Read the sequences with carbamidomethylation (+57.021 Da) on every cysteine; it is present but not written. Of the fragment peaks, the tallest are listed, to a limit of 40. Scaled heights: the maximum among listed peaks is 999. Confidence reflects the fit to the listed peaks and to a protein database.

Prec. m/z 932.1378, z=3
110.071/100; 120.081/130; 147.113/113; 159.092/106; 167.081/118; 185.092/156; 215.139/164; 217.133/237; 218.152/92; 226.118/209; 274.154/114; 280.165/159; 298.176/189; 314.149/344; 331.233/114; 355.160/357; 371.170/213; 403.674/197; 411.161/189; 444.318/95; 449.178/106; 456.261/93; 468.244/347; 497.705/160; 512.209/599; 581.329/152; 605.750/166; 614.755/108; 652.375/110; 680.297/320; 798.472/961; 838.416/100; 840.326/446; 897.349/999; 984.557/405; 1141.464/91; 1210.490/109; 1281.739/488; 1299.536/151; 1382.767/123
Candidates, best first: {"(ac)-SGSHTPACGPFSALTPSIWPQEILAK": "firm"}
Calculated mass: 2793.3796 Da | Precursor mass error: +4.3 ppm | Intensity explained: 80% | Backbone bonds with an ion: 16 of 25 | Observed mass: 2793.392 Da | Order not fixed by the main ion series: S1-H4, P6-A7, T15-I18, P20-E22
Matched peaks:
110.071: immonium H
120.081: immonium F
147.113: y1
159.092: immonium W
167.081: PS-H2O internal
185.092: PS internal
215.139: LT internal
218.152: y2
226.118: PQ internal
280.165: PSI-H2O internal
298.176: PSI internal
331.233: y3
355.160: PQE internal
411.161: b4
444.318: y4
449.178: b9^2
468.244: PQEI internal
497.705: b10^2
512.209: b5
581.329: PQEIL internal
605.750: b12-H2O^2
614.755: b12^2
680.297: b7
798.472: y7
840.326: b8
897.349: b9
984.557: y8
1141.464: b11
1210.490: b12-H2O
1299.536: b13
1382.767: y12

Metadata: Sample species: Homo sapiens. Recorded for this sample: material: breast tumour tissue (FFPE) spiked with super-SILAC mix. The digesting enzyme was trypsin. MS/MS fragmentation: HCD.